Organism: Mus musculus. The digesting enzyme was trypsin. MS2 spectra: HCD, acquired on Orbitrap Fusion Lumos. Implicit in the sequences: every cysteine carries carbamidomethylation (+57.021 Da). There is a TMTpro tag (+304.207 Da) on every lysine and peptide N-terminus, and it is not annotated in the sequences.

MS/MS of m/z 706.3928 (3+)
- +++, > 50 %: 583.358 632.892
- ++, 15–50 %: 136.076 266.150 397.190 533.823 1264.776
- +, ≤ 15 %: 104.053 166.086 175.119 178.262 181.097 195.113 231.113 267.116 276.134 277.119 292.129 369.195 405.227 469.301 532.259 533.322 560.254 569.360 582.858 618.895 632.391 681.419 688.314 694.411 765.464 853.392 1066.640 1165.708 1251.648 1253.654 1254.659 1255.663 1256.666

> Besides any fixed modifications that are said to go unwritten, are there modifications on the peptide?
None to report.

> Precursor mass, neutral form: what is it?
2116.157 Da = 3 × (m/z − 1.00728).

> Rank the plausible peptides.
KAEEVVPPAMYQF [99%]

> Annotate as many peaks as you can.
- 104.05: Imm-M
- 136.08: Imm-Y
- 166.09: y1
- 195.11: internal PP
- 266.15: internal PPA
- 276.13: y2-H2O
- 277.12: y2-NH3
- 292.13: internal YQ
- 397.19: internal PPAM
- 469.30: b3^2+
- 533.82: b4^2+
- 560.25: internal PPAMY
- 583.36: b5^2+
- 632.89: b6^2+
- 681.42: b7^2+
- 688.31: internal PPAMYQ
- 765.46: b9^2+
- 853.39: y7
- 1066.64: b4
- 1165.71: b5
- 1264.78: b6

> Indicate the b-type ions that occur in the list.
b3, b4, b5, b6, b7 and b9.

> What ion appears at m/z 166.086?
Peak at m/z 166.086, assigned y1: the last residue (F), charge 1+.

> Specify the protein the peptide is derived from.
MICOS complex subunit MIC13 (Micos13, Q8R404), residues 43 to 55.

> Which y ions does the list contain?
y1 and y7.